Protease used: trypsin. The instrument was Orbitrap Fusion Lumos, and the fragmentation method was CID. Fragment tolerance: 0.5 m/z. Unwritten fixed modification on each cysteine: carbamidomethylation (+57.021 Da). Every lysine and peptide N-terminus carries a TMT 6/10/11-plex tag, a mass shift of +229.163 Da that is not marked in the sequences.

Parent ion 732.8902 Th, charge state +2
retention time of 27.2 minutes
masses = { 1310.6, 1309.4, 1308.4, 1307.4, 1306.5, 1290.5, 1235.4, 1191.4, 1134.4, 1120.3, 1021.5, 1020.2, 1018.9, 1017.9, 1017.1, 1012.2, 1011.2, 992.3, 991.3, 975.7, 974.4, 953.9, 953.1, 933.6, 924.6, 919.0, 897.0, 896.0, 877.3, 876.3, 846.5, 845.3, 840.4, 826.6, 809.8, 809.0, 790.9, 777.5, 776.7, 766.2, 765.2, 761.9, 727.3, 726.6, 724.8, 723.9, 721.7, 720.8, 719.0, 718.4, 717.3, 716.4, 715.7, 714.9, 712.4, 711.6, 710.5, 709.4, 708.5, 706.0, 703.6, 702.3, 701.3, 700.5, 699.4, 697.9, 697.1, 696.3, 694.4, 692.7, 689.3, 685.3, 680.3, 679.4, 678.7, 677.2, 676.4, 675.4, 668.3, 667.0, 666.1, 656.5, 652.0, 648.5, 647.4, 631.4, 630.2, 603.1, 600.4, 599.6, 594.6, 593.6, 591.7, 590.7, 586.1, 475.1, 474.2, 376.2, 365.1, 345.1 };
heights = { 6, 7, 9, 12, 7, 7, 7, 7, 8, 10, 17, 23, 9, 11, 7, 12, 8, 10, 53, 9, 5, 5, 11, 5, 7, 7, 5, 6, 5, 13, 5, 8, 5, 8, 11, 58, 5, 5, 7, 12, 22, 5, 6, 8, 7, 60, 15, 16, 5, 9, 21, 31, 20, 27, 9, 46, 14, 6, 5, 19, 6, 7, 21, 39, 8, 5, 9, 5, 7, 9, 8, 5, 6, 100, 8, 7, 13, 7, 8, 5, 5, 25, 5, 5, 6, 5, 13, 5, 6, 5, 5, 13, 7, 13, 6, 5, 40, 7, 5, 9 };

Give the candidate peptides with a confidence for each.
- TNANVFDEAVR, probability 99%

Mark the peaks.
723.9 precursor-H2O 2+; 991.3 b7; 474.2 y4; 1020.2 y9; 630.2 b4; 876.3 b6; 992.3 b7 iso1; 1120.3 b8; 345.1 y3; 1134.4 y10; 1290.5 b10; 1191.4 b9; 631.4 b4 iso1; 877.3 b6 iso1; 974.4 b7-NH3

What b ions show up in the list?
b4, b6, b7, b8, b9 and b10.

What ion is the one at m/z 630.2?
The m/z 630.2 peak is b4, meaning the first 4 residues (TNAN), charge 1+.